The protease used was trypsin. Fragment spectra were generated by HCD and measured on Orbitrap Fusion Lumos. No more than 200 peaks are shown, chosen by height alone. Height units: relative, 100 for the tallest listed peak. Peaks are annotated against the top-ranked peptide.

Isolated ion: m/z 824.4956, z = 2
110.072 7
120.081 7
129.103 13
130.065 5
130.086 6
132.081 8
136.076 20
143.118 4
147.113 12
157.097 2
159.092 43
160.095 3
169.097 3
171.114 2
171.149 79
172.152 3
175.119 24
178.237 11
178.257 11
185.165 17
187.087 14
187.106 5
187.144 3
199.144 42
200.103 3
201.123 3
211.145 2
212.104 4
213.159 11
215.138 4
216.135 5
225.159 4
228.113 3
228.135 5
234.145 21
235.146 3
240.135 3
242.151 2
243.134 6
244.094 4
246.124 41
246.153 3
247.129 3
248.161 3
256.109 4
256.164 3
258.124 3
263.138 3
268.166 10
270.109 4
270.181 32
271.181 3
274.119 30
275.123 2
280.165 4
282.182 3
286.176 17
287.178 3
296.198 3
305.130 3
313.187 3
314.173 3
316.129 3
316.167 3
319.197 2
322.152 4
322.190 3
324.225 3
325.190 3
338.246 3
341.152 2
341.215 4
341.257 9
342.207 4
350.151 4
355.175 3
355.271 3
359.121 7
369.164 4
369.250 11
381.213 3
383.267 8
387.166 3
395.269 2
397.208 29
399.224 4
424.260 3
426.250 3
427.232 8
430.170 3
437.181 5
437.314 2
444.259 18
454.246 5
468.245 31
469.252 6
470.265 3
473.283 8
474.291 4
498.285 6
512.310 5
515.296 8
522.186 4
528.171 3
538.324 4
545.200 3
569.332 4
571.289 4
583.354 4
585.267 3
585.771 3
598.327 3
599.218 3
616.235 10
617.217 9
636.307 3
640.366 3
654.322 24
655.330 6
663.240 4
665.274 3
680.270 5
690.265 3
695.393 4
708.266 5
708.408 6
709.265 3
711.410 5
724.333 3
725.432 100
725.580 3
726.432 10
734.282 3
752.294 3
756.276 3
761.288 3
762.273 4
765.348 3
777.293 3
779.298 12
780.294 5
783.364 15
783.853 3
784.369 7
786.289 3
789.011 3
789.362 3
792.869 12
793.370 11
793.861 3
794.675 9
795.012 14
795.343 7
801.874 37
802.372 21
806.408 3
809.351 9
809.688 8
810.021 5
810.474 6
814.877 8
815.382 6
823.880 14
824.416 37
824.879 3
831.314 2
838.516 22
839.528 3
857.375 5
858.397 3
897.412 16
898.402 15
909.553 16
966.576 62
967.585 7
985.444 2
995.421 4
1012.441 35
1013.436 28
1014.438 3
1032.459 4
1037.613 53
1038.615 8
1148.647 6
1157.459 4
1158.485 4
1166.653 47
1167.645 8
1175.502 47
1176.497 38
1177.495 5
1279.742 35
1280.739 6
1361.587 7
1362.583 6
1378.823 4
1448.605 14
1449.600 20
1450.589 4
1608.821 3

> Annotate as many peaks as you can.
129.103 a2; 157.097 b2; 175.119 y1; 200.103 int AGA; 240.135 int APA; 242.151 int GAI; 270.181 b3; 282.182 int AIP; 313.187 int AGAI; 314.173 int LEA; 341.257 a4; 369.250 b4; 383.267 int GIVL; 395.269 int AIPI; 426.250 y4-H2O; 427.232 y4-NH3; 444.259 y4; 515.296 y5; 708.408 y7-NH3; 725.432 y7; 726.432 y7 13C; 810.474 b9; 838.516 y8; 909.553 y9; 966.576 y10; 967.585 y10 13C; 1037.613 y11; 1038.615 y11 13C; 1148.647 y12-H2O; 1166.653 y12; 1279.742 y13; 1280.739 y13 13C

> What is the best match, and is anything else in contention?
VGIVLEAGAIPIAPATR [99%]
Probable co-eluting peptide: VVSWYDNEWAYSK, charge 2, m/z 823.88; its peaks: 147.113 y1; 199.144 b2; 234.145 y2; 286.176 b3; 397.208 y3; 468.245 y4; 654.322 y5; 783.364 y6; 897.412 y7; 1012.441 y8; 1175.502 y9; 1361.587 y10; 1448.605 y11